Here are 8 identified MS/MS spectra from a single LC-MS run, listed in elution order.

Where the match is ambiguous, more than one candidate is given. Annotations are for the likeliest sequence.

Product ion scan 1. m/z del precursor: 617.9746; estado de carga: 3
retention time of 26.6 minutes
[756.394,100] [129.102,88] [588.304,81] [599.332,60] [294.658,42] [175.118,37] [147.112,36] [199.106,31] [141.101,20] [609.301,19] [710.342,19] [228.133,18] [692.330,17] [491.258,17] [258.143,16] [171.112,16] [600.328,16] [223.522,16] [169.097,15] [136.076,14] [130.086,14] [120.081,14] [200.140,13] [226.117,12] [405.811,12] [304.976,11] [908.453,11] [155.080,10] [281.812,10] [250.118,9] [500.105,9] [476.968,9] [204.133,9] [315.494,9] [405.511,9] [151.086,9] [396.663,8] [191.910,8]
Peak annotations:
m/z 175.118: y1
m/z 491.258: y5
m/z 588.304: y6
m/z 294.658: y6²⁺
m/z 756.394: y8
m/z 199.106: b2
m/z 609.301: b7
m/z 710.342: b8
m/z 908.453: b10
m/z 692.330: b8-H2O
m/z 171.112: a2
m/z 141.101: PA-CO internal
m/z 155.080: GP internal
m/z 169.097: PA internal
m/z 226.117: PQ internal
Candidate peptides:
1. TPAGGPQTPTSTPAPGSATR	90%
Precursor error: -5.5 ppm
Share of listed intensity explained: 52%
Species: Mus musculus
Neutral mass: 1850.902 Da

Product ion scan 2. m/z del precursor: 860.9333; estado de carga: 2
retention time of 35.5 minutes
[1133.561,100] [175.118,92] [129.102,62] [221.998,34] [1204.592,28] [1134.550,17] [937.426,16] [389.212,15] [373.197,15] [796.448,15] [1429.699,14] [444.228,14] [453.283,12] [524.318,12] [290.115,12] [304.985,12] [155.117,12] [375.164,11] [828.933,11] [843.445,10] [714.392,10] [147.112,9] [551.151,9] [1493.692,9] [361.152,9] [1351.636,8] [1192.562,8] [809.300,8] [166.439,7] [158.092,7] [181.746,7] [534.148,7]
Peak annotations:
m/z 175.118: y1
m/z 937.426: y8
m/z 1133.561: y10
m/z 1204.592: y11
m/z 1351.636: y12
m/z 1493.692: y14
m/z 158.092: y1-NH3
m/z 1429.699: y14-CH4SO
m/z 453.283: b5-CH4SO
m/z 524.318: b6-CH4SO
m/z 828.933: precursor-CH4SO²⁺
m/z 290.115: AAM(+15.99) internal
m/z 361.152: AAM(+15.99)A internal
Candidate peptides:
1. KVAAM(+15.99)APVTAEGFQER	90%
Precursor error: -5.4 ppm
Share of listed intensity explained: 54%
Neutral mass: 1719.852 Da

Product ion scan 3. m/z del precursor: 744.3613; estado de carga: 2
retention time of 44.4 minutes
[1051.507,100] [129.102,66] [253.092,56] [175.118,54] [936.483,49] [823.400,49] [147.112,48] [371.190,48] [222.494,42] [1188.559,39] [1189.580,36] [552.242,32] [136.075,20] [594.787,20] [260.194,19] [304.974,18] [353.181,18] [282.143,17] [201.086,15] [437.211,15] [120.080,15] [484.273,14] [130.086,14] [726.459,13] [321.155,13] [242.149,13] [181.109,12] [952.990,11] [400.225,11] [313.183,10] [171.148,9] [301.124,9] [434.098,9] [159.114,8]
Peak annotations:
m/z 175.118: y1
m/z 823.400: y7
m/z 936.483: y8
m/z 1051.507: y9
m/z 1188.559: y10
m/z 594.787: y10²⁺
m/z 201.086: b2
m/z 437.211: b4
m/z 552.242: b5
m/z 282.143: b3-H2O
m/z 253.092: HD internal
m/z 120.080: F immonium
Candidate peptides:
1. (+42.01)-ASVHDINTTQGFR	99%
Precursor error: -5.6 ppm
Share of listed intensity explained: 50%
Species: Mus musculus
Neutral mass: 1486.708 Da

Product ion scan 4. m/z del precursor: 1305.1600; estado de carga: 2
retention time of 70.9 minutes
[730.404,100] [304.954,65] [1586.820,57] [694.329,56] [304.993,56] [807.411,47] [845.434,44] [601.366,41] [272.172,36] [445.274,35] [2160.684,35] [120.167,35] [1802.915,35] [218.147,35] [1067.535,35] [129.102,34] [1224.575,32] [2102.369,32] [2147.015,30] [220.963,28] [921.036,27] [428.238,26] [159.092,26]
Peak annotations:
m/z 218.147: y2
m/z 445.274: y4
m/z 601.366: y6
m/z 730.404: y7
m/z 845.434: y8
m/z 1586.820: y15
m/z 1802.915: y17
m/z 694.329: b5
m/z 807.411: b6
m/z 1224.575: b10
m/z 129.102: y1-H2O
m/z 2147.015: b19-H2O
m/z 272.172: a2
m/z 159.092: W immonium
Candidate peptides:
1. WIQEHLTDSNLNLTVDEGVQVAK	90%
Precursor error: -3.0 ppm
Share of listed intensity explained: 64%
Species: Mus musculus
Neutral mass: 2608.305 Da

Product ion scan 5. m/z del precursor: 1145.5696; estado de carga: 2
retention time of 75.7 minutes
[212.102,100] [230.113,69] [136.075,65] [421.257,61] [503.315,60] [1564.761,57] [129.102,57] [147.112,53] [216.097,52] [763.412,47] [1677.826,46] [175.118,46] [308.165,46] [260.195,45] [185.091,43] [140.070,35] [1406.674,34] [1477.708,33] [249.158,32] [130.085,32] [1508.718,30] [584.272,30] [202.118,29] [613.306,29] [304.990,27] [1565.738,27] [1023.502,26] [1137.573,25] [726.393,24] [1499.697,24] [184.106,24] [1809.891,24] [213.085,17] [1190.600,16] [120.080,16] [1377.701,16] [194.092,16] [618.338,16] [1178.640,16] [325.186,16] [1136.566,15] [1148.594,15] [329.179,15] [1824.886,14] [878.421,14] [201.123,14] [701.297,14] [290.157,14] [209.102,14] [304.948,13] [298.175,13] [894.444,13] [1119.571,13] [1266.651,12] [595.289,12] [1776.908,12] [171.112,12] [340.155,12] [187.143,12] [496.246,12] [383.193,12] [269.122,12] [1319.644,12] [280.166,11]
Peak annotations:
m/z 175.118: y1
m/z 421.257: y3
m/z 763.412: y6
m/z 878.421: y7
m/z 1119.571: y10
m/z 1190.600: y11
m/z 1319.644: y12
m/z 1406.674: y13
m/z 1477.708: y14
m/z 1564.761: y15
m/z 1677.826: y16
m/z 1824.886: y17
m/z 171.112: b2
m/z 308.165: b3
m/z 613.306: b6
m/z 726.393: b7
m/z 290.157: b3-H2O
m/z 595.289: b6-H2O
m/z 1136.566: precursor-H2O²⁺
m/z 120.080: F immonium
Candidate peptides:
1. IGHGTFLSASEAGALDQVDFVR	99%
Precursor error: -6.2 ppm
Share of listed intensity explained: 32%
Neutral mass: 2289.125 Da

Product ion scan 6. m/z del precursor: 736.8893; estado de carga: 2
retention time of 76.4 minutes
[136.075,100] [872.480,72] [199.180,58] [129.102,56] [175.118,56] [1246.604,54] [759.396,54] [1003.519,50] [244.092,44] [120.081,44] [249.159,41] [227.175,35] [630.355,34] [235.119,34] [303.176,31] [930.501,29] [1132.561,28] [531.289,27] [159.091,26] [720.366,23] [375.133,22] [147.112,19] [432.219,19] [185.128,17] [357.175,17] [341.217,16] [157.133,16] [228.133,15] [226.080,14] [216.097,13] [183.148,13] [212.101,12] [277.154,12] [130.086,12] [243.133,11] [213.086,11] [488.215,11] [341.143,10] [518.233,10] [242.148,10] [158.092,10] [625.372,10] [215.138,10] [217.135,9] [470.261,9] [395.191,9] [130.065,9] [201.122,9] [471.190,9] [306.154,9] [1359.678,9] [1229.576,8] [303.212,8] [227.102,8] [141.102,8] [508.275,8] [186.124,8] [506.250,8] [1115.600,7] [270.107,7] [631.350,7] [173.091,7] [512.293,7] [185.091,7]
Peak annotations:
m/z 175.118: y1
m/z 303.176: y2
m/z 432.219: y3
m/z 531.289: y4
m/z 630.355: y5
m/z 759.396: y6
m/z 872.480: y7
m/z 1003.519: y8
m/z 1132.561: y9
m/z 1246.604: y10
m/z 1359.678: y11
m/z 227.175: b2
m/z 341.217: b3
m/z 470.261: b4
m/z 158.092: y1-NH3
m/z 1229.576: y10-NH3
m/z 199.180: a2
m/z 215.138: LE-CO internal
m/z 216.097: NE-CO internal
m/z 226.080: NE-H2O internal
m/z 228.133: LN internal
m/z 243.133: LE internal
m/z 244.092: NE internal
m/z 357.175: LNE internal
m/z 375.133: NEM internal
m/z 488.215: LNEM internal
Candidate peptides:
1. ILNEMLEVVEQR	99%
Precursor error: -4.4 ppm
Share of listed intensity explained: 53%
Species: Mus musculus
Neutral mass: 1471.764 Da

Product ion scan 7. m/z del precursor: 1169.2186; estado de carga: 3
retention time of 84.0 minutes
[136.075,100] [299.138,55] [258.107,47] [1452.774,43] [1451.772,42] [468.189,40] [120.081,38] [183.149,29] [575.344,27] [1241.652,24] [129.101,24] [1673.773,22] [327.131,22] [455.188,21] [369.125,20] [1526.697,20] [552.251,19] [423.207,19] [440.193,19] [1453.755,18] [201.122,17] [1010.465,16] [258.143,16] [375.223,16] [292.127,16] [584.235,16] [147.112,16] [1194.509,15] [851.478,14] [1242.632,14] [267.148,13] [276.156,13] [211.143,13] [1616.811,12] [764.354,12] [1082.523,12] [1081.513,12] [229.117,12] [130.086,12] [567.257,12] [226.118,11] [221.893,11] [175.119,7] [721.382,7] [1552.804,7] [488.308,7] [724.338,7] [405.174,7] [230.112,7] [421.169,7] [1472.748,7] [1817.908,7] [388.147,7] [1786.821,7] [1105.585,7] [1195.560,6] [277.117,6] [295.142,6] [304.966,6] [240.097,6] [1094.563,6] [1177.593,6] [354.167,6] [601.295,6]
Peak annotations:
m/z 147.112: y1
m/z 276.156: y2
m/z 375.223: y3
m/z 488.308: y4
m/z 575.344: y5
m/z 851.478: y7
m/z 1094.563: y9
m/z 1241.652: y10
m/z 1451.772: y12
m/z 1552.804: y13
m/z 327.131: b2
m/z 455.188: b3
m/z 584.235: b4
m/z 129.101: y1-H2O
m/z 130.086: y1-NH3
m/z 258.143: y2-H2O
m/z 299.138: a2
m/z 183.149: PI-CO internal
m/z 201.122: IS internal
m/z 211.143: PI internal
m/z 229.117: VE internal
m/z 230.112: QE-CO internal
m/z 240.097: QE-H2O internal
m/z 258.107: QE internal
m/z 277.117: EF internal
m/z 292.127: YQ internal
m/z 405.174: QEF internal
m/z 421.169: YQE internal
m/z 601.295: PIFNE internal
m/z 764.354: PIFNEY internal
m/z 120.081: F immonium
m/z 136.075: Y immonium
m/z 1452.774: y12 isotope
Candidate peptides:
1. YYQEFEDTEENKLTYTPIFNEYISLVEK	90%
Precursor error: -4.6 ppm
Share of listed intensity explained: 64%
Species: Mus musculus
Neutral mass: 3504.634 Da

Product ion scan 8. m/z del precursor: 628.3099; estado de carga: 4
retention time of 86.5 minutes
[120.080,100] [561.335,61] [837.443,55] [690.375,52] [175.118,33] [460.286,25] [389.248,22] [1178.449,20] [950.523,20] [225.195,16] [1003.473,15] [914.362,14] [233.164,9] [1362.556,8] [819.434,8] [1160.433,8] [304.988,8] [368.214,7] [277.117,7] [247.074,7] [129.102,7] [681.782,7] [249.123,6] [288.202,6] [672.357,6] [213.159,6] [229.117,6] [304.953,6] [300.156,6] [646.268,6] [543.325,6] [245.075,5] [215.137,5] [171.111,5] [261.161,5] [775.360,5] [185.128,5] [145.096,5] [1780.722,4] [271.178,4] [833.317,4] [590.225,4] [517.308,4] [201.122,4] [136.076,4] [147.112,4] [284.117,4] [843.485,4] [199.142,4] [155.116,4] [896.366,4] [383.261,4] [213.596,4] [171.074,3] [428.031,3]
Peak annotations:
m/z 175.118: y1
m/z 288.202: y2
m/z 389.248: y3
m/z 460.286: y4
m/z 561.335: y5
m/z 690.375: y6
m/z 837.443: y7
m/z 950.523: y8
m/z 245.075: b2
m/z 833.317: b7
m/z 1178.449: b10
m/z 646.268: b11²⁺
m/z 1362.556: b12
m/z 681.782: b12²⁺
m/z 271.178: y2-NH3
m/z 543.325: y5-H2O
m/z 672.357: y6-H2O
m/z 819.434: y7-H2O
m/z 914.362: b8-H2O
m/z 1160.433: b10-H2O
m/z 171.111: AV internal
m/z 185.128: LA internal
m/z 199.142: VV internal
m/z 201.122: TV internal
m/z 213.159: VL internal
m/z 215.137: TL internal
m/z 229.117: DL internal
m/z 233.164: LF-CO internal
m/z 247.074: MD internal
m/z 249.123: FE-CO internal
m/z 261.161: LF internal
m/z 277.117: FE internal
m/z 300.156: DLA internal
m/z 383.261: LAVV internal
m/z 120.080: F immonium
Candidate peptides:
1. EDEDDKTVMDLAVVLFETATLR	99%
Precursor error: -6.1 ppm
Share of listed intensity explained: 83%
Species: Mus musculus
Neutral mass: 2509.210 Da

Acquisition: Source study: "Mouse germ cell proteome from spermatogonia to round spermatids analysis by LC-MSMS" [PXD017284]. Sample from Mus musculus. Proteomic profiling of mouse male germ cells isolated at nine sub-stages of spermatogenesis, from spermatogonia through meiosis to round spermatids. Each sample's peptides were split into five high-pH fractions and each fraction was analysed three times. Conditions of this sample: material: male germ cells; fraction: fraction 2. Protease: trypsin. Fragmentation was carried out by HCD, with Q Exactive HF as the instrument.